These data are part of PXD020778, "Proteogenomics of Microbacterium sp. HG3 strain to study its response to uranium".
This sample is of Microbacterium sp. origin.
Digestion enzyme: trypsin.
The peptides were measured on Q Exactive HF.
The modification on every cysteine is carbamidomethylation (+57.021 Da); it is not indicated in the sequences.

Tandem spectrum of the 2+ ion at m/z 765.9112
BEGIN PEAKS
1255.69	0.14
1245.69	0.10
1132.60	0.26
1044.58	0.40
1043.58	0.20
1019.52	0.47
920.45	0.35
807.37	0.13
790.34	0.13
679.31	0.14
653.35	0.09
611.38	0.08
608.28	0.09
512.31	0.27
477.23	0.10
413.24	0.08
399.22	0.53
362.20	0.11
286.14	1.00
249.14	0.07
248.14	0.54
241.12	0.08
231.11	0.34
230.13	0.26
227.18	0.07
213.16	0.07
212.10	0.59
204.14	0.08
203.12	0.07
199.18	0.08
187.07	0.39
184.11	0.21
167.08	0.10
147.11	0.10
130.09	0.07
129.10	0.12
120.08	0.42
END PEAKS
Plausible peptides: {"DAVLLVLQAMDSAGK": 0.99}
Modifications: none
Mass error: -2.9 ppm
Share of listed intensity explained: 57%
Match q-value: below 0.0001
Peak identities: 129.10 is y1-H2O; 130.09 is y1-NH3; 147.11 is y1; 187.07 is b2; 199.18 is internal-LL-CO; 204.14 is y2; 213.16 is internal-VL; 227.18 is internal-LL; 286.14 is b3; 362.20 is y4; 399.22 is b4; 477.23 is y5; 512.31 is b5; 608.28 is y6; 611.38 is b6; 679.31 is y7; 790.34 is y8-NH3; 807.37 is y8; 920.45 is y9; 1019.52 is y10; 1132.60 is y11; 1245.69 is y12